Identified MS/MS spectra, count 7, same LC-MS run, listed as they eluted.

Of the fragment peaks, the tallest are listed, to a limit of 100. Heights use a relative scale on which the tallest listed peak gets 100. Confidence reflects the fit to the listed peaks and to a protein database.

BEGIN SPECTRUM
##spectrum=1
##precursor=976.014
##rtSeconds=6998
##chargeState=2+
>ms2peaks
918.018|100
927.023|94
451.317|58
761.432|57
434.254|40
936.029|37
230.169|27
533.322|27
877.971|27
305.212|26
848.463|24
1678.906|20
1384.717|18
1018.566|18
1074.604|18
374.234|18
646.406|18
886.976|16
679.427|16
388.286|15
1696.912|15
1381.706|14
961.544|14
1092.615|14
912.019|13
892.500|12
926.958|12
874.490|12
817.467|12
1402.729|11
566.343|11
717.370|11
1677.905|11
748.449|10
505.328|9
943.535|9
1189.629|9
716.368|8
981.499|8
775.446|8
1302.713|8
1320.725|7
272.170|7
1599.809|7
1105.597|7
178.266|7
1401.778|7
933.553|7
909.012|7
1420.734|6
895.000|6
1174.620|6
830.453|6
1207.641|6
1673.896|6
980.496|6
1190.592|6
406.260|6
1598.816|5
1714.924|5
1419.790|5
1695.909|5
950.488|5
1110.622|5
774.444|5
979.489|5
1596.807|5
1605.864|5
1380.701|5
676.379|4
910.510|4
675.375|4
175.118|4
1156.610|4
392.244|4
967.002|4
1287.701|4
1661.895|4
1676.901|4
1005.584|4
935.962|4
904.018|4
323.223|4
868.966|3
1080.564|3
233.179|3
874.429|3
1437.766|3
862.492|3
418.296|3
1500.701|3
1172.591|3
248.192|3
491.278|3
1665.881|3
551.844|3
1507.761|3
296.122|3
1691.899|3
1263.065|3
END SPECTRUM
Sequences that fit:
1) [TMTpro]-EVLDSLGSS[Phospho]LDK[TMTpro] - firm
Identified fragments: precursor-H3PO4^2 927.023 | y1 451.317 | b4 761.432 | b1 434.254 | b2 533.322 | tag ion 305.212 | b5 848.463 | b7 1018.566 | b3 646.406 | y3 679.427 | b6 961.544 | y8-H3PO4 1092.615 | y6-H3PO4 892.500 | b11-H3PO4 1402.729 | y2 566.343 | y4-H3PO4 748.449 | a2 505.328 | b6-H2O 943.535 | y10-H3PO4 1320.725 | b8 1105.597 | a6 933.553 | b9-H3PO4 1174.620 | b5-H2O 830.453 | y9-H3PO4 1207.641 | y8 1190.592 | a1 406.260 | y11-H3PO4 1419.790 | precursor-H2O^2 967.002 | b10-H3PO4 1287.701 | y7-H3PO4 1005.584 | b11 1500.701 | y8-H2O 1172.591

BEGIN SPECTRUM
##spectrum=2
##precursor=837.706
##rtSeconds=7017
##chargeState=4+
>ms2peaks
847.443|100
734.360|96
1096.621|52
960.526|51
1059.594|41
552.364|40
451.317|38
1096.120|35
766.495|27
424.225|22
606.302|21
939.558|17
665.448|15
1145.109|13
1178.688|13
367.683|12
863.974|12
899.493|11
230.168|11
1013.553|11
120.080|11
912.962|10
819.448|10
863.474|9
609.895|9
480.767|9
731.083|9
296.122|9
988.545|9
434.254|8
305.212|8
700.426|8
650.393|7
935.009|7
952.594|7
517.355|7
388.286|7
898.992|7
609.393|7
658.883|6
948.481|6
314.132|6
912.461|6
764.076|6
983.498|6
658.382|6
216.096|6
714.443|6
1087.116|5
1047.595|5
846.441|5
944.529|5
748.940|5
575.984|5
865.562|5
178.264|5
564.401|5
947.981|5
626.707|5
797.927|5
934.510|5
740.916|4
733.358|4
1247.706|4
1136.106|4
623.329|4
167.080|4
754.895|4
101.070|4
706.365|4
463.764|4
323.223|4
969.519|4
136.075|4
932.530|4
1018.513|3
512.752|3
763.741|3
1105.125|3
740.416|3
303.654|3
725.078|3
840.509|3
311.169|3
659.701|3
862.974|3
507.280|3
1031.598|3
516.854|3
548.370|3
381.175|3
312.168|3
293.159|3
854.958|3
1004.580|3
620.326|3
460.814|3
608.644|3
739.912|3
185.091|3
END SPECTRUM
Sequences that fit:
1) [TMTpro]-EGDQLIVPSEPTK[TMTpro]S[Phospho]PESVTLTK[TMTpro] - firm
Identified fragments: b5 847.443 | b4 734.360 | y15-H3PO4^2 M+1 1096.621 | b6 960.526 | b7 1059.594 | y2 552.364 | y1 451.317 | y15-H3PO4^2 1096.120 | y4 766.495 | b3 606.302 | y12-H3PO4^2 939.558 | y3 665.448 | y15^2 1145.109 | y8 1178.688 | a5 819.448 | internal-PSE-H2O 296.122 | y12^2 988.545 | b1 434.254 | tag ion 305.212 | y6 952.594 | internal-PSE 314.132 | y15^3 M+1 764.076 | y14-H3PO4^2 1047.595 | internal-PSEPTK[TMTpro] 944.529 | y5 865.562 | y9-H3PO4 1247.706 | y15-H2O^2 1136.106 | internal-PS-H2O 167.080 | Q immonium 101.070 | a4 706.365 | a6 932.530 | y15^3 763.741 | y10-H3PO4^2 840.509 | a7 1031.598 | internal-PS 185.091

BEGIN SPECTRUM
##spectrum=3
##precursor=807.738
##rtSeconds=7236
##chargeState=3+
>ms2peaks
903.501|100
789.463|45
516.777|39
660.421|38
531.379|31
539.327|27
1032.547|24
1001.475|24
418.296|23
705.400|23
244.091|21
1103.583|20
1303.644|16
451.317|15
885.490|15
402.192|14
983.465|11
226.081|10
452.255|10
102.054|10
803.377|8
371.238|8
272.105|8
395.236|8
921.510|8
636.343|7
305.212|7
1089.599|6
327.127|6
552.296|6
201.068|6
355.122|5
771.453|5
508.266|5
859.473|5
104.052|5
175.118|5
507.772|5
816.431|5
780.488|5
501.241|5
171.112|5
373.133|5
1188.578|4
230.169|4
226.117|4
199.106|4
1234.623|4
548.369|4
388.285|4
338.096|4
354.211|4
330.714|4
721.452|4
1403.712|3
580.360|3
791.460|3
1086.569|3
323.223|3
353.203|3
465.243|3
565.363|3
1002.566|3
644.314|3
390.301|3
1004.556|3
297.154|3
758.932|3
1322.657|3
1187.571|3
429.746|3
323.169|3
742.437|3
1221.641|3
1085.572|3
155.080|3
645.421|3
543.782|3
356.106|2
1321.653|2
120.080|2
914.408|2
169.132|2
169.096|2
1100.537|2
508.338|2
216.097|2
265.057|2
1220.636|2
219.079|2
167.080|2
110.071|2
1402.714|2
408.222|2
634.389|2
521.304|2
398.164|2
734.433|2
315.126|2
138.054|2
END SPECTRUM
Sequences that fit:
1) [TMTpro]-LLEENEAMSVPTPS[Phospho]PAPVR - firm
Identified fragments: b5 903.501 | b4 789.463 | b3 660.421 | b2 531.379 | y5 539.327 | b6 1032.547 | y9 1001.475 | b1 418.296 | y7-H3PO4 705.400 | internal-EN 244.091 | b7 1103.583 | b9-H2O 1303.644 | b5-H2O 885.490 | y7^2 402.192 | y9-H2O 983.465 | internal-EN-H2O 226.081 | y9-H3PO4^2 452.255 | E immonium 102.054 | y7 803.377 | y3 371.238 | tag ion 305.212 | y11-H3PO4 1089.599 | internal-MS-H2O 201.068 | internal-EEN-H2O 355.122 | b4-H2O 771.453 | M immonium 104.052 | y1 175.118 | y9^2 501.241 | internal-PT-CO 171.112 | internal-EEN 373.133 | internal-PT 199.106 | b8 1234.623 | y3-NH3 354.211 | b10-H2O M+1 1403.712 | b7-H2O M+1 1086.569 | y7-H3PO4^2 353.203 | y10-H3PO4 1002.566 | a1 390.301 | a6 1004.556 | b9 M+1 1322.657 | y11 1187.571 | y12-H3PO4 M+1 1221.641 | b7-H2O 1085.572 | b9 1321.653 | internal-PA 169.096 | y10 1100.537 | internal-EN-CO 216.097 | internal-PS[Phospho] 265.057 | y12-H3PO4 1220.636 | internal-MS 219.079 | b10-H2O 1402.714 | internal-NEA 315.126

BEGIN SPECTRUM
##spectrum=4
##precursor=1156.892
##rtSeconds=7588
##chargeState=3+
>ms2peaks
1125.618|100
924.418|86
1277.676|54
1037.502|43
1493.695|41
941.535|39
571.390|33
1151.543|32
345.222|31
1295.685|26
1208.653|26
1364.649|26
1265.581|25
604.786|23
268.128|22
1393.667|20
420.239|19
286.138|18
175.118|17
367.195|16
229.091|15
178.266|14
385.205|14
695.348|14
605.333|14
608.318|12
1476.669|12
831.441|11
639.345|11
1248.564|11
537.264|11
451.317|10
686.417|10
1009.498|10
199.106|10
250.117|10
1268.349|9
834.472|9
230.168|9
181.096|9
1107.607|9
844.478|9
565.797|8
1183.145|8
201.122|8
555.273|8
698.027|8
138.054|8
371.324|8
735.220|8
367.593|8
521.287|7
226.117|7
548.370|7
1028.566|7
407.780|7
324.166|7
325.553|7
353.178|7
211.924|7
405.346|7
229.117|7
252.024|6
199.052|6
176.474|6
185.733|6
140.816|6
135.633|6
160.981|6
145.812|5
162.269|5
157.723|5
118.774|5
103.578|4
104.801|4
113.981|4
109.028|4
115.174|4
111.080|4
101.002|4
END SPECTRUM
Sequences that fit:
1) [TMTpro]-DTSSNDINGGVEPTPSTVST[Phospho]PSPSADLLGLR - good
2) [TMTpro]-DTSSNDINGGVEPTPSTVS[Phospho]TPSPSADLLGLR - speculative
Identified fragments (top candidate): y11 1125.618 | b6 924.418 | b7 1037.502 | b12 1493.695 | y9 941.535 | y5 571.390 | b8 1151.543 | y3 345.222 | y13-H3PO4 1295.685 | y12-H3PO4 1208.653 | b11 1364.649 | b10 1265.581 | internal-GVE-H2O 268.128 | y13 1393.667 | b1 420.239 | internal-GVE 286.138 | y1 175.118 | internal-NGG 229.091 | internal-PSTV 385.205 | b4 695.348 | b3 608.318 | b12-NH3 1476.669 | b10-NH3 1248.564 | y6 686.417 | internal-PT 199.106 | internal-PT-H2O 181.096 | y11-H2O 1107.607 | y8 844.478 | internal-TV 201.122 | b2 521.287 | y10 1028.566 | internal-DI 229.117

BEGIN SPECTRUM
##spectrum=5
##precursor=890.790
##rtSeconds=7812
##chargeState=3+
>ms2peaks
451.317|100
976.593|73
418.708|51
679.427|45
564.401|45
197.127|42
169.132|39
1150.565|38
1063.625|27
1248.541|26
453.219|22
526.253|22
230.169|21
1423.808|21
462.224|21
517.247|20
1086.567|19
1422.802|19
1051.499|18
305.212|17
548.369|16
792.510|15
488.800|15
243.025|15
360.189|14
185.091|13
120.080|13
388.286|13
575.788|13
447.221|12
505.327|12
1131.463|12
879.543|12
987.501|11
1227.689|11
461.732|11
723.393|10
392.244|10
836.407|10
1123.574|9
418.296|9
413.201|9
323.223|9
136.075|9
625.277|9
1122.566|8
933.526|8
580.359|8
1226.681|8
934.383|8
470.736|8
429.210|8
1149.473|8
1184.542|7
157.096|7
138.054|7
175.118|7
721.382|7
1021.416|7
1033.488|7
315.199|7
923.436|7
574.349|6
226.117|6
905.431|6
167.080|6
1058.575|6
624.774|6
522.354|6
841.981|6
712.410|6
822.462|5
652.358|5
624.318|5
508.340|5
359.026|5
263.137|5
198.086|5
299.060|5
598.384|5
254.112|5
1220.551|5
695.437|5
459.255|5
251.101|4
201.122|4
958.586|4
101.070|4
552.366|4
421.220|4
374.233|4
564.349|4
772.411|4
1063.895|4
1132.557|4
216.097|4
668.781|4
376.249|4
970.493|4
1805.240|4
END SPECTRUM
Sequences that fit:
1) [TMTpro]-SLS[Phospho]M[Oxidation]DSQVPVYSPSIDLK[TMTpro] - firm
Identified fragments: y1 451.317 | y6 976.593 | y3 679.427 | y2 564.401 | internal-VP 197.127 | internal-VP-CO 169.132 | b8-H3PO4 1150.565 | y7 1063.625 | b8 1248.541 | y10 M+1 1423.808 | y10 1422.802 | b7-H3PO4 1051.499 | tag ion 305.212 | y4 792.510 | y6^2 488.800 | internal-PVY 360.189 | internal-SP 185.091 | internal-PVYS 447.221 | b2 505.327 | b7-H2O 1131.463 | y5 879.543 | y8 M+1 1227.689 | b1 392.244 | b5-H3PO4 836.407 | internal-PSID 413.201 | Y immonium 136.075 | y8 1226.681 | b5 934.383 | b7 1149.473 | b8-CH4SO 1184.542 | internal-SP-CO 157.096 | b4-H3PO4 721.382 | b6 1021.416 | b6-H3PO4 923.436 | b3-H3PO4 574.349 | internal-SP-H2O 167.080 | internal-VY 263.137 | internal-SQ-H2O 198.086 | a8 1220.551 | internal-VPVY 459.255 | internal-YS 251.101 | internal-SI 201.122 | y6-H2O 958.586 | Q immonium 101.070 | internal-SQ 216.097

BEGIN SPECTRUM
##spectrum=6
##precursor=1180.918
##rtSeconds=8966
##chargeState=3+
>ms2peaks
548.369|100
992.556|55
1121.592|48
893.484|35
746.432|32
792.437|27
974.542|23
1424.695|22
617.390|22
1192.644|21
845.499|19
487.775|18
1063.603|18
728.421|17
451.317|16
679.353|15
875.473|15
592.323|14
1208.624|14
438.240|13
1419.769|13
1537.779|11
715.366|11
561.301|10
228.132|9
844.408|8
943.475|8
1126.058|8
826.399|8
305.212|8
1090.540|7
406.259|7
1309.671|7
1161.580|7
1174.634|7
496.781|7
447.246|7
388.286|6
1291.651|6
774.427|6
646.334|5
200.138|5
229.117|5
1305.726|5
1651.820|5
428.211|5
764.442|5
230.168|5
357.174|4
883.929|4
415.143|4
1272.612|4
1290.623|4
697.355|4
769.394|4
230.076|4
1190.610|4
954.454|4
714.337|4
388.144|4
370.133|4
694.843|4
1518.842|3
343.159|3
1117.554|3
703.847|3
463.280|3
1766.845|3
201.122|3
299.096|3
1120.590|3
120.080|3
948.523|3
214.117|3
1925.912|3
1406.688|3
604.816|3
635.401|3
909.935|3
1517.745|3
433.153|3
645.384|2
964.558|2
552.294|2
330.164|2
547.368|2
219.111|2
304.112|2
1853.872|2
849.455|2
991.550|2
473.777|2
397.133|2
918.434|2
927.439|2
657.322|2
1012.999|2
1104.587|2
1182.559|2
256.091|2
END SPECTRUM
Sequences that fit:
1) [TMTpro]-TGESLTVESTDLNDSAVNIEAFVES[Phospho]PK[TMTpro] - firm
Identified fragments: y2 548.369 | b7 992.556 | b8 1121.592 | b6 893.484 | y4-H3PO4 746.432 | b5 792.437 | b7-H2O 974.542 | b11 1424.695 | y3-H3PO4 617.390 | y8-H3PO4 1192.644 | y5-H3PO4 845.499 | y7-H3PO4 1063.603 | y1 451.317 | b4 679.353 | b6-H2O 875.473 | b3 592.323 | b9 1208.624 | y10-H3PO4 1419.769 | b12 1537.779 | y3 715.366 | internal-LN 228.132 | y4 844.408 | y5 943.475 | y4-H2O 826.399 | tag ion 305.212 | y6 1090.540 | b1 406.259 | b10 1309.671 | y7 1161.580 | b10-H2O 1291.651 | b5-H2O 774.427 | internal-LN-CO 200.138 | internal-VE 229.117 | y9-H3PO4 1305.726 | b13 1651.820 | internal-NIEA 428.211 | a5 764.442 | internal-NIE 357.174 | y8-H2O 1272.612 | y8 1290.623 | y3-H2O 697.355 | internal-ND 230.076 | b9-H2O 1190.610 | internal-NDSA 388.144 | y11-H3PO4 1518.842 | internal-DLN 343.159 | b2 463.280 | b14 1766.845 | internal-SL 201.122 | F immonium 120.080 | internal-VN 214.117 | b11-H2O 1406.688 | y10 1517.745 | internal-ESTD 433.153 | a7 964.558 | internal-ESL 330.164 | internal-AF 219.111 | internal-STD 304.112 | b15 1853.872

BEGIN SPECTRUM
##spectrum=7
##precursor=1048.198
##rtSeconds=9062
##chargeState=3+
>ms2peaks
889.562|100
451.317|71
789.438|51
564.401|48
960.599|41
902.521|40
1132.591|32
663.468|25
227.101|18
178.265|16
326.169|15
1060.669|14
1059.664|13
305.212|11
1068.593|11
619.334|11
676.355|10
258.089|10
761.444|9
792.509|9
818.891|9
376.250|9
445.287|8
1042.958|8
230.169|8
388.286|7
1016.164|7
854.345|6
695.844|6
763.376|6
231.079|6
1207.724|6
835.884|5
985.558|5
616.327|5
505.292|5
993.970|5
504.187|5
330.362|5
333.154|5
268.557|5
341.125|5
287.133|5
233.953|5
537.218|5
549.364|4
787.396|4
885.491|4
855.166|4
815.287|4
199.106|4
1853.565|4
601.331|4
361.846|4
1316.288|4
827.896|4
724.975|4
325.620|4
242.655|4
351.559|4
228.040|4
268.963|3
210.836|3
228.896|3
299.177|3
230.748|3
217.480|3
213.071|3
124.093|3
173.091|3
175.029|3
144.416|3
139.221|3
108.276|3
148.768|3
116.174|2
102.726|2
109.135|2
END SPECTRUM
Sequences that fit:
1) [TMTpro]-AENGLLM[Oxidation]T[Phospho]PC[Carbamidomethyl]YTANFVAPEVLK[TMTpro] - good
2) [TMTpro]-AENGLLM[Oxidation]TPC[Carbamidomethyl]YT[Phospho]ANFVAPEVLK[TMTpro] - speculative
Identified fragments (top candidate): y5 889.562 | y1 451.317 | b5 789.438 | y2 564.401 | y6 960.599 | b6 902.521 | b8-H3PO4 1132.591 | y3 663.468 | internal-PE 227.101 | internal-PEV 326.169 | y7 M+1 1060.669 | y7 1059.664 | tag ion 305.212 | b3 619.334 | b4 676.355 | internal-PC[Carbamidomethyl] 258.089 | a5 761.444 | y4 792.509 | b1 376.250 | y5^2 445.287 | b7-CH4SO 985.558 | b2 505.292 | internal-ANF 333.154 | internal-TAN 287.133 | b6-NH3 885.491 | internal-PE-CO 199.106 | internal-TA 173.091

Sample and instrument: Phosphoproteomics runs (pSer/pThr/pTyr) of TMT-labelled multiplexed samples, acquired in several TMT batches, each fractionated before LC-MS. Recorded for this sample: fraction: 6. Proteins were cut into peptides with trypsin. Precursor fragmentation: HCD.